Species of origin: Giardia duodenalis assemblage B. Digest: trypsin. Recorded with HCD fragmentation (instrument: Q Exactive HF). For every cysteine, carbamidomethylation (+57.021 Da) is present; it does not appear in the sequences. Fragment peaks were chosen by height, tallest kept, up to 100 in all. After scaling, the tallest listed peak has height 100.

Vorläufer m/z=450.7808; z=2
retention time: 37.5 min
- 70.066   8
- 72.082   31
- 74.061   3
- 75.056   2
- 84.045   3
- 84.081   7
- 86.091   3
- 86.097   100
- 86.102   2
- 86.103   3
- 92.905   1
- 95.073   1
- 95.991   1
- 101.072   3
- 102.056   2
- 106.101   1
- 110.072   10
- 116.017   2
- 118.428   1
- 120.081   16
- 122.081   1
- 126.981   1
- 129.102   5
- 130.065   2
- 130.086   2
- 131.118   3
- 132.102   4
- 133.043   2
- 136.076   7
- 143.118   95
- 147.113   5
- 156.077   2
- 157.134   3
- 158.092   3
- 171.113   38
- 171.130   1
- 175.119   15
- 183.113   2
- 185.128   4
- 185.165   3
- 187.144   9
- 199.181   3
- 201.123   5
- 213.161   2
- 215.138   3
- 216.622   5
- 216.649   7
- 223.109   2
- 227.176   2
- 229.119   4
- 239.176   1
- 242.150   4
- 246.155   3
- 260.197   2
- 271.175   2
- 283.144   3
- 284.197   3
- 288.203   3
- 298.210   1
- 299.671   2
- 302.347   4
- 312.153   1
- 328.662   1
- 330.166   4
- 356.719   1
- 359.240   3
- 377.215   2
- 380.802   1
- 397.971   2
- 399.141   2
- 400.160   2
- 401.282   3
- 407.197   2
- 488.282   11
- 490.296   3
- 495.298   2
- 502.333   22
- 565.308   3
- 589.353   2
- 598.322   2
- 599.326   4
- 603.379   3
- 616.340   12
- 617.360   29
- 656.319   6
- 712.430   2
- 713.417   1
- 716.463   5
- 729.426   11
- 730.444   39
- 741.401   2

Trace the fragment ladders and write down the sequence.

The precursor is at m/z 450.7808, its charge is 2+, and its neutral mass is 899.547 Da.

y ions, from the C-terminus, starting at water plus a proton (19.018):
y1 175.119: +156.101 = R
y2 288.203: +113.084 = L/I
y3 401.282: +113.079 = L/I
y4 502.333: +101.051 = T
y5 617.360: +115.027 = D
y6 730.444: +113.084 = L/I
The last y ion falls 170.11 short of MH+, which corresponds to a gap, perhaps A + V, or G + L/I

b series, read from the N-terminus, starting from a proton (1.007):
b2 171.113: +170.106 = a gap, perhaps A + V, or G + L/I
b3 284.197: +113.084 = L/I

These singly charged ions give only part of the sequence: [gap 170.106]LDTLLR. L is written for L/I.

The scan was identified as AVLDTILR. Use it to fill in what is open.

Gap 170.106 -> AV (170.106)
The peptide's calculated mass is 899.544 Da.

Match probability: 99%
Fragment ions: 86.097 [Imm-L/I], 143.118 [a2+], 730.444 [y6+], 171.113 [b2+], 72.082 [Imm-V], 617.360 [y5+], 502.333 [y4+], 175.119 [y1+], 187.144 [internal TI-CO], 201.123 [internal LD-CO], 229.119 [internal LD], 330.166 [internal LDT], 185.165 [internal VL-CO], 199.181 [internal IL-CO], 74.061 [Imm-T], 401.282 [y3+], 288.203 [y2+], 215.138 [internal TI], 284.197 [b3+], 158.092 [y1-NH3+], 712.430 [y6-H2O+], 213.161 [internal VL], 227.176 [internal IL], 271.175 [y2-NH3+], 312.153 [internal LDT-H2O], 713.417 [y6-NH3+], 356.719 [y6-H2O++]